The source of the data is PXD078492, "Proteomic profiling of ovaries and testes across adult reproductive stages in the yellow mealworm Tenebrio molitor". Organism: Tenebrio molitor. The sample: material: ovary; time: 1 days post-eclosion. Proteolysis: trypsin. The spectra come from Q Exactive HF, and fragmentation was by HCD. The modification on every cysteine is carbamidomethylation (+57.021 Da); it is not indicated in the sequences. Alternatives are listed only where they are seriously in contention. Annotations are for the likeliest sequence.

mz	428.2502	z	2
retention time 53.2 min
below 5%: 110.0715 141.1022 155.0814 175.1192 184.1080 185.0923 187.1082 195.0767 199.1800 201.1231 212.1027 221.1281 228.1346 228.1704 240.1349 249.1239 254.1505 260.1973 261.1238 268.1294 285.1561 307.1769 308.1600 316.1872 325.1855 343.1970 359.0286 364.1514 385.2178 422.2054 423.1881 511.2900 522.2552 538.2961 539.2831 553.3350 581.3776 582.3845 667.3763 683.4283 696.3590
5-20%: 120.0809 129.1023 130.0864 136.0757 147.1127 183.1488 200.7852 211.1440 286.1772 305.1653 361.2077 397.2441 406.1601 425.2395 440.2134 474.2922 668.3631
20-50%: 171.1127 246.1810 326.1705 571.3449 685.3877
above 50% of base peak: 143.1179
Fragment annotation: 147.1127 y1+; 246.1810 y2+; 361.2077 y3+; 474.2922 y4+; 571.3449 y5+; 286.1772 y5++; 685.3877 y6+; 343.1970 y6++; 171.1127 b2+; 285.1561 b3+; 129.1023 y1-H2O+; 130.0864 y1-NH3+; 228.1704 y2-H2O+; 553.3350 y5-H2O+; 667.3763 y6-H2O+; 668.3631 y6-NH3+; 268.1294 b3-NH3+; 143.1179 a2+; 183.1488 int(PL-CO); 184.1080 int(NP-CO); 211.1440 int(PL); 212.1027 int(NP); 228.1346 int(LN); 325.1855 int(LNP); 326.1705 int(PLD); 425.2395 int(PLDV); 440.2134 int(NPLD)
Candidates: {"GLNPLDVK": "almost certain, 99%"}
PTMs: none
Formula: C38H66N10O12
Precursor error: -0.4 ppm
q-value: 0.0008
Protein: Malate dehydrogenase, mitochondrial (GEV33_006539, A0A8J6HL06)
Location: 181-188
Species: Tenebrio molitor
Observed mass: 854.486 Da
Order taken from the database: G1-L2